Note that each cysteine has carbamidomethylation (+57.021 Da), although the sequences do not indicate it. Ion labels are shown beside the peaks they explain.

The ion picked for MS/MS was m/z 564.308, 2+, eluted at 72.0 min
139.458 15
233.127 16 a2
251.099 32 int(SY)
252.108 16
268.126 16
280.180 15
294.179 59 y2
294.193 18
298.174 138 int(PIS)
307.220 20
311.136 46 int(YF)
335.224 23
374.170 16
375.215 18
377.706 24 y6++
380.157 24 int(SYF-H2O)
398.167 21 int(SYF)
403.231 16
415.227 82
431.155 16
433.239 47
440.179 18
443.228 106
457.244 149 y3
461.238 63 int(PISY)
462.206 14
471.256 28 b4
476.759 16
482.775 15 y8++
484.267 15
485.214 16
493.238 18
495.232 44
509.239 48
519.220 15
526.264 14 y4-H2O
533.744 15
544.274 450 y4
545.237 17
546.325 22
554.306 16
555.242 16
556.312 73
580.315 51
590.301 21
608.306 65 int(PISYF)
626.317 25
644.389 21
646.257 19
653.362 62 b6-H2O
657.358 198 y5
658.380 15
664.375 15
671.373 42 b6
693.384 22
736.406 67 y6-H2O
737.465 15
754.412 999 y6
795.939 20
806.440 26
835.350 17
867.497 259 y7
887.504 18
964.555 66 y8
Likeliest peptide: YPLPISYFK - 0.99
Mods: none | Chemical formula: C58H82N10O13 | Calculated mass: 1126.6063 Da | Share of listed intensity explained: 73% | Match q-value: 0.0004

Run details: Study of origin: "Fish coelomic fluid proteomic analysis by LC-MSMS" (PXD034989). Peptides were produced with trypsin as the protease. Instrument | timsTOF Pro.